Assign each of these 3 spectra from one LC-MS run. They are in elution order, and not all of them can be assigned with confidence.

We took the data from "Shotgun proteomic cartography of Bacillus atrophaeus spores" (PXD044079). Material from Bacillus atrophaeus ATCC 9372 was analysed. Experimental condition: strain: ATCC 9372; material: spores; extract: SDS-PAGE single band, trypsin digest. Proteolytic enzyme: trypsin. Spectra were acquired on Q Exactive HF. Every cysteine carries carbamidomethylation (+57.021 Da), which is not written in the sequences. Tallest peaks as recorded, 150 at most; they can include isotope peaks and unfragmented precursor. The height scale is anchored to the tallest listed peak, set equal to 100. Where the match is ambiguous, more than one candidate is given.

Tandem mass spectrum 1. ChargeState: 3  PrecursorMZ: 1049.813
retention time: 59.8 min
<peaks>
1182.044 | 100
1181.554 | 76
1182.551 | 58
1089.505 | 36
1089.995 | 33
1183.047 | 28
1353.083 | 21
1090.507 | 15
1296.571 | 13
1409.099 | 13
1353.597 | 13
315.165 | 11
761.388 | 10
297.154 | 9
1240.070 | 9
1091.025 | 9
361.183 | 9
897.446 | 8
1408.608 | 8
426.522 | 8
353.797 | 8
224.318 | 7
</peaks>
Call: NSLQNNDPSPATEEEGGYVHYQEKVEGR (tentative)
Ions assigned: 361.183 y3, 761.388 y13 2+, 1089.505 y19 2+, 1181.554 y21 2+, 1353.083 y24 2+, 315.165 b3, 1408.608 y25-NH3 2+, 297.154 b3-H2O, 1409.099 y25-NH3 2+ isotope

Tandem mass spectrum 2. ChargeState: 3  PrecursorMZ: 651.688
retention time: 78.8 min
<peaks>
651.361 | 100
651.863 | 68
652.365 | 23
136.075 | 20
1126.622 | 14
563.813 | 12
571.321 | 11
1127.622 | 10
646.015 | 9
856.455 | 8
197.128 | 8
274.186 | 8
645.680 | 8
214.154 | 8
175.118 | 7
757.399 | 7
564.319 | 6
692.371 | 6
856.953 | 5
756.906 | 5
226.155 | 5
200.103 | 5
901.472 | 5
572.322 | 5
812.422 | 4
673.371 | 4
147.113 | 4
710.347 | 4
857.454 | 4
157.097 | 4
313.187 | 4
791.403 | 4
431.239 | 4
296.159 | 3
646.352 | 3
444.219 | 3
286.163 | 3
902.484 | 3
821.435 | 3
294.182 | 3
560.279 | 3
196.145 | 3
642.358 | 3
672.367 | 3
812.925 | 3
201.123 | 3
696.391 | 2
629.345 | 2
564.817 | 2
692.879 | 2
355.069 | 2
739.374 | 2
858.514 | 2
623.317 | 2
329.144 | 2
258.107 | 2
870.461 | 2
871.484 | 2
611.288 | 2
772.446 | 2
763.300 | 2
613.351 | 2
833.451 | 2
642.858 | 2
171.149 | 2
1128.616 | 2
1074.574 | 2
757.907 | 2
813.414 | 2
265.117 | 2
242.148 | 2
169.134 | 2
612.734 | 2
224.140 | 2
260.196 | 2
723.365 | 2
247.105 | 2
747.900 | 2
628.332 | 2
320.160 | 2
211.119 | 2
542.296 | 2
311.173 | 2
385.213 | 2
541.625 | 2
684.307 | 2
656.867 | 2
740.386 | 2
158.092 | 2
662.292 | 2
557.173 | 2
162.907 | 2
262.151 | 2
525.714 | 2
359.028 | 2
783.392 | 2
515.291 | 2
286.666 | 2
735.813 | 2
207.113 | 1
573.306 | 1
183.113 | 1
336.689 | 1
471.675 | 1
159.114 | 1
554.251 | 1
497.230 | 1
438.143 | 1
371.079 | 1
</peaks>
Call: QLAQEASVPKEVIEHFK (confident)
Calculated mass: 1952.0367 Da; Share of listed intensity explained: 29%; Source protein: Citrate synthase (BATR1942_12355, A0ABM5LZZ4)
Ions assigned: 147.113 y1, 294.182 y2, 431.239 y3, 560.279 y4, 673.371 y5, 772.446 y6, 901.472 y7, 515.291 y8 2+, 1126.622 y9, 563.813 y9 2+, 613.351 y10 2+, 656.867 y11 2+, 756.906 y13 2+, 856.455 y15 2+, 242.148 b2, 313.187 b3, 747.900 y13-H2O 2+, 812.422 y14-NH3 2+, 224.140 b2-H2O, 296.159 b3-NH3, 623.317 b6-H2O, 710.347 b7-H2O, 821.435 b15-H2O 2+, 214.154 a2, 645.680 precursor-H2O 3+, 329.144 int. AQE, 696.391 int. PKEVIE, 564.319 y9 2+ isotope, 564.817 y9 2+ 2nd isotope, 646.015 precursor-H2O 3+ isotope, 646.352 precursor-H2O 3+ 2nd isotope, 812.925 y14-NH3 2+ isotope, 856.953 y15 2+ isotope, 857.454 y15 2+ 2nd isotope, 902.484 y7 isotope, 1127.622 y9 isotope

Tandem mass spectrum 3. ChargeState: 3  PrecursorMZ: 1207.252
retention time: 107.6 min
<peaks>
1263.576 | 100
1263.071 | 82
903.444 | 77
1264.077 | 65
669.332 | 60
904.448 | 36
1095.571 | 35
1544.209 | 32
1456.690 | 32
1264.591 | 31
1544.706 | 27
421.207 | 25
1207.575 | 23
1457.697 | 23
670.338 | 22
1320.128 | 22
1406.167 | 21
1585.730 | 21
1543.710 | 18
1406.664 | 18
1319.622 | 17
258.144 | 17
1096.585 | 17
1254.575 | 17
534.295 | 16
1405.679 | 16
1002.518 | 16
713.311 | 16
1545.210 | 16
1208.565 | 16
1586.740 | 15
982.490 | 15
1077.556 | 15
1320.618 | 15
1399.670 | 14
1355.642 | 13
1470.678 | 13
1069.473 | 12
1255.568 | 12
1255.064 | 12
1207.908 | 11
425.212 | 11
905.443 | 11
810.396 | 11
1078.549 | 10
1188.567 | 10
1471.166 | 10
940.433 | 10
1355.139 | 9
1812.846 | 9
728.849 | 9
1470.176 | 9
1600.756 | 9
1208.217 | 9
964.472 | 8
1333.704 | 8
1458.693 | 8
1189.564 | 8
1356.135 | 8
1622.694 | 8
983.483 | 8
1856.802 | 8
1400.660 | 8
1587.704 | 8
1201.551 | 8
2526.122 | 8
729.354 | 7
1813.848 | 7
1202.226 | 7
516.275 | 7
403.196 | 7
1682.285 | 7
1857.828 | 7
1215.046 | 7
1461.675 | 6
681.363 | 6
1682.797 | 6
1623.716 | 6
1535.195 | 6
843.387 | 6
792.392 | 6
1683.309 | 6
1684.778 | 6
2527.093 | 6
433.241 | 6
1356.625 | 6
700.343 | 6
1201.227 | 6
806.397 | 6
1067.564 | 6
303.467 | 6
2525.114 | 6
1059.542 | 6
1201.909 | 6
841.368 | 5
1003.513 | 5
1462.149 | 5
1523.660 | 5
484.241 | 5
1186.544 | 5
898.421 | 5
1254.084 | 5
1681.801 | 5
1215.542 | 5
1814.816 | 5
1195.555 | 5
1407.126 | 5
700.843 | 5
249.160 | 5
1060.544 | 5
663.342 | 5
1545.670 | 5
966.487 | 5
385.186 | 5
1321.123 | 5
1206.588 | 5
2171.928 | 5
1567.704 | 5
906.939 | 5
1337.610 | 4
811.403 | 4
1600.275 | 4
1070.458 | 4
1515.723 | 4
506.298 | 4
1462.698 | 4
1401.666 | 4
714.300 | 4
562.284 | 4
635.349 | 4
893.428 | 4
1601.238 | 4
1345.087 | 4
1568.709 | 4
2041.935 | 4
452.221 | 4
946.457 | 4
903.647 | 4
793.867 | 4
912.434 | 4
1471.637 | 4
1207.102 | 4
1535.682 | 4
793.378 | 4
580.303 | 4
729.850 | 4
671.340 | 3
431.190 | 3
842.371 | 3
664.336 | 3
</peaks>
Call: EKYIFETALPGSLENDQVEGPNGEVPHPFSYR (confident)
Calculated mass: 3618.7267 Da; Share of listed intensity explained: 70%; Source protein: Oxalate decarboxylase (BATR1942_14555, A0ABN3ZFJ5)
Ions assigned: 425.212 y3, 669.332 y5, 806.397 y6, 903.444 y7, 452.221 y7 2+, 1002.518 y8, 1188.567 y10, 1399.670 y12, 700.343 y12 2+, 1456.690 y13, 728.849 y13 2+, 1585.730 y14, 793.378 y14 2+, 1684.778 y15, 1812.846 y16, 906.939 y16 2+, 2041.935 y18, 2525.114 y23, 1263.071 y23 2+, 1319.622 y24 2+, 1355.139 y25 2+, 1405.679 y26 2+, 1470.176 y27 2+, 1543.710 y28 2+, 1600.275 y29 2+, 1681.801 y30 2+, 258.144 b2, 421.207 b3, 534.295 b4, 681.363 b5, 810.396 b6, 982.490 b8, 1095.571 b9, 1567.704 y14-H2O, 898.421 y16-NH3 2+, 1254.084 y23-H2O 2+, 1254.575 y23-NH3 2+, 1461.675 y27-NH3 2+, 1535.195 y28-NH3 2+, 403.196 b3-H2O, 516.275 b4-H2O, 663.342 b5-H2O, 664.336 b5-NH3, 792.392 b6-H2O, 893.428 b7-H2O, 964.472 b8-H2O, 1077.556 b9-H2O, 1515.723 b28-H2O 2+, 506.298 a4, 1201.227 precursor-H2O 3+, 484.241 int. PGSLE, 670.338 y5 isotope, 671.340 y5 2nd isotope, 700.843 y12 2+ isotope, 729.354 y13 2+ isotope, 729.850 y13 2+ 2nd isotope, 811.403 b6 isotope, 904.448 y7 isotope, 905.443 y7 2nd isotope, 1003.513 y8 isotope, 1078.549 b9-H2O isotope, 1189.564 y10 isotope, 1263.576 y23 2+ isotope, 1264.077 y23 2+ 2nd isotope, 1320.128 y24 2+ isotope, 1320.618 y24 2+ 2nd isotope, 1321.123 y24 2+ 3rd isotope, 1355.642 y25 2+ isotope, 1356.135 y25 2+ 2nd isotope, 1356.625 y25 2+ 3rd isotope, 1457.697 y13 isotope, 1458.693 y13 2nd isotope, 1470.678 y27 2+ isotope, 1544.209 y28 2+ isotope, 1544.706 y28 2+ 2nd isotope, 1545.210 y28 2+ 3rd isotope, 1568.709 y14-H2O isotope, 1586.740 y14 isotope, 1813.848 y16 isotope, 2526.122 y23 isotope